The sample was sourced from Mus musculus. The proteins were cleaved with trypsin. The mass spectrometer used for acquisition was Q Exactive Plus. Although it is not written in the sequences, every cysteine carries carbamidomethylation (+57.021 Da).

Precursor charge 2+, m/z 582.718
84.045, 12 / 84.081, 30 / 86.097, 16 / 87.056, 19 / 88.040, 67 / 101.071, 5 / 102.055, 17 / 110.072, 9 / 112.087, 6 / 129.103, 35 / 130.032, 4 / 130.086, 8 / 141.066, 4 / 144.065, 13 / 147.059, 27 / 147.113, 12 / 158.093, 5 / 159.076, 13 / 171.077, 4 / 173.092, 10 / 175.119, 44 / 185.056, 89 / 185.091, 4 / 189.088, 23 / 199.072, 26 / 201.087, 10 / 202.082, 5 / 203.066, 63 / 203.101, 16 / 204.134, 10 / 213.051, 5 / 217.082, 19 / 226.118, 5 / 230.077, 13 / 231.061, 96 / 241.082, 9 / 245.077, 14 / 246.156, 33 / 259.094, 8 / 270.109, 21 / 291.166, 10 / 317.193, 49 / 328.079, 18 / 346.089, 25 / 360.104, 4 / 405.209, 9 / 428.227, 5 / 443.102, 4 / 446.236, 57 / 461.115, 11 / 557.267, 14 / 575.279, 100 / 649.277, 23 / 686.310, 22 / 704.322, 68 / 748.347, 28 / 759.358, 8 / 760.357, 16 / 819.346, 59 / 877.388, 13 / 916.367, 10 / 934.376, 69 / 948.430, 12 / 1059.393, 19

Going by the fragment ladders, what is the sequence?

Since the precursor at m/z 582.718 has charge 2+, its neutral mass is 1163.421 Da.

The y series is read from the C-terminus and starts from water plus a proton (19.018):
y1 175.119: +156.101 = R
y2 246.156: +71.037 = A
y3 317.193: +71.037 = A
y4 446.236: +129.043 = E
y5 575.279: +129.043 = E
y6 704.322: +129.043 = E
y7 819.346: +115.024 = D
y8 934.376: +115.030 = D
How far from the last y ion to MH+? 230.05 = a mass that would fit D + D

b series, N-terminal residue first, counted from a proton (1.007):
b2 231.061: +230.054 = a mass that would fit D + D
b3 346.089: +115.028 = D
b4 461.115: +115.026 = D

Putting the steps together: [230.054 Da]DDEEEAAR. This is not a full sequence.

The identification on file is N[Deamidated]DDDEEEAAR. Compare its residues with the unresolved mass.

230.054 Da is N[Deamidated]D, whose residues add up to 230.054.
Whole peptide: calculated 1163.421 Da, measured 1163.421.

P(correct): 98%
Peaks accounted for: 84.045 = imm. E-H2O, 88.040 = a1, 102.055 = imm. E, 112.087 = imm. R-NH3, 158.093 = y1-NH3, 173.092 = EA-CO internal, 175.119 = y1, 201.087 = EA internal, 203.066 = a2, 213.051 = b2-H2O, 217.082 = DE-CO internal, 231.061 = b2, 241.082 = EE-H2O internal, 245.077 = DE internal, 246.156 = y2, 259.094 = EE internal, 317.193 = y3, 328.079 = b3-H2O, 346.089 = b3, 360.104 = DDE internal, 428.227 = y4-H2O, 443.102 = b4-H2O, 446.236 = y4, 461.115 = b4, 557.267 = y5-H2O, 575.279 = y5, 686.310 = y6-H2O, 704.322 = y6, 819.346 = y7, 916.367 = y8-H2O, 934.376 = y8